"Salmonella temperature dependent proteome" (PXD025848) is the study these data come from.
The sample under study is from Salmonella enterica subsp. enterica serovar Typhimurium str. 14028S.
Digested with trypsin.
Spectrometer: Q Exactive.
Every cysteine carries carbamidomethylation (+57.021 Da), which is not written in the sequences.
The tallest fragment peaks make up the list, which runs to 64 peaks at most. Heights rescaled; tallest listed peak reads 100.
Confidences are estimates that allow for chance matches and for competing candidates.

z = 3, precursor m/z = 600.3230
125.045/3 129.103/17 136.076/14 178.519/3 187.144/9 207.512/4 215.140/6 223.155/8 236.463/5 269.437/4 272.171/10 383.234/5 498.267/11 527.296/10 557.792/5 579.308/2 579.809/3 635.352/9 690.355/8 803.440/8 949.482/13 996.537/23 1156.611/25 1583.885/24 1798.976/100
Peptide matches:
#1 RDGVVYLPCIKPEPR	high, 90%
Chemical formula: C80H131N23O22S
Error: -4.9 ppm
Intensity explained: 26%
Measured neutral mass: 1797.947 Da
Stretches of unproven order: R1-V5, P8-K11, P12-E13, P14-R15
Peak annotations: 272.171 y2 +PR, 498.267 y4 +PE, 996.537 y8, 527.296 b5, 690.355 b6 +Y, 803.440 b7 +L, 136.076 Imm-Y